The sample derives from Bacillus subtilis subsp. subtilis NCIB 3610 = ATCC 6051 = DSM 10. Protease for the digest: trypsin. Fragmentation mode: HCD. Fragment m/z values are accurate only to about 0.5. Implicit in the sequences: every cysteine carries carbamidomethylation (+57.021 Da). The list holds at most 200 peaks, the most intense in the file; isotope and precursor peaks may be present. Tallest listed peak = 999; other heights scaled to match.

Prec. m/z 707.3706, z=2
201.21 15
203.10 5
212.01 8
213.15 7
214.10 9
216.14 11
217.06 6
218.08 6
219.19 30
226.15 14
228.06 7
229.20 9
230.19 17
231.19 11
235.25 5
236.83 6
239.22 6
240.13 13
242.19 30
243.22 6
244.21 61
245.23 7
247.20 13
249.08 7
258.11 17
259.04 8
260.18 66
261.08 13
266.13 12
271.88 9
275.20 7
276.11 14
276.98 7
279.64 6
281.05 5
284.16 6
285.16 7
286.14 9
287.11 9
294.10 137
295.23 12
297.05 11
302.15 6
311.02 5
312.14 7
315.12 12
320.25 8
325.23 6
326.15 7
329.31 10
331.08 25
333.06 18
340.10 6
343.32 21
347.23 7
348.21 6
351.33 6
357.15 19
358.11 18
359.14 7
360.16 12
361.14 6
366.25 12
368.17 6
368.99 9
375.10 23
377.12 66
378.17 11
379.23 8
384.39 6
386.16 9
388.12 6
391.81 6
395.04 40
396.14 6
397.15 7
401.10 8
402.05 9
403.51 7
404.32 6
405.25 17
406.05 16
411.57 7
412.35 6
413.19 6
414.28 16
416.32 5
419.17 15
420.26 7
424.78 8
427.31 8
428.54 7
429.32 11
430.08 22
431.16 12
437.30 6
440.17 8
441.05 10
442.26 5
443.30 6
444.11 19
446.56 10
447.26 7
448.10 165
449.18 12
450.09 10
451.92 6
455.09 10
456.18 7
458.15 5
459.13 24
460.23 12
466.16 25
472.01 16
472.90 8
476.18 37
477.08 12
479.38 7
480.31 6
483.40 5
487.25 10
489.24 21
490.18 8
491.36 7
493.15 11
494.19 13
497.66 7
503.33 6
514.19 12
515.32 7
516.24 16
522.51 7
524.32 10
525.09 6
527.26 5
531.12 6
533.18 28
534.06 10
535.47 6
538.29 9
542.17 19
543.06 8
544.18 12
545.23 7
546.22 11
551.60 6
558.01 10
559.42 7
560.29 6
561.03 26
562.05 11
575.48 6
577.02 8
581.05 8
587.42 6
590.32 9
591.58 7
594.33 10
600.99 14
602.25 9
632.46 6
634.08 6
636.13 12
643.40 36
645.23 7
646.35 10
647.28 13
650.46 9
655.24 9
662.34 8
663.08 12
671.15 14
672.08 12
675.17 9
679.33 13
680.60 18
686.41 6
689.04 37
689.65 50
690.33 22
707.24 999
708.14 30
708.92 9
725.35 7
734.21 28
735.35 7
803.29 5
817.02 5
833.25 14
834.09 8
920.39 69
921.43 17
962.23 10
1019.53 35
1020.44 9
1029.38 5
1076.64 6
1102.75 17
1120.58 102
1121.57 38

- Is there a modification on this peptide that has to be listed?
  No reportable modification.

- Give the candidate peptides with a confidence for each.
  1. GHVTVSVSTSGASPK 0.99

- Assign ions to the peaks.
  y2-H2O = 226.15; y2 = 244.21; a3 = 266.13; b3-H2O = 276.11; b3 = 294.10; y3 = 331.08; b4-H2O = 377.12; b4-H2O iso1 = 378.17; b4 = 395.04; b4 iso1 = 396.14; y5 = 459.13; a5 = 466.16; b5-H2O = 476.18; b5-H2O iso1 = 477.08; b5 = 494.19; y6 = 546.22; y12++ = 561.03; y7 = 647.28; y8 = 734.21; y8 iso1 = 735.35; y9 = 833.25; y9 iso1 = 834.09; y10 = 920.39; y10 iso1 = 921.43; y11 = 1019.53; y11 iso1 = 1020.44; y12 = 1120.58; y12 iso1 = 1121.57

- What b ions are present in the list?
  b3, b4 and b5.

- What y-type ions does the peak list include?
  y2, y3, y5, y6, y7, y8, y9, y10, y11 and y12.

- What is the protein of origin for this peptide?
  Precorrin-2 dehydrogenase (sirC, O34813), residues 117 to 131.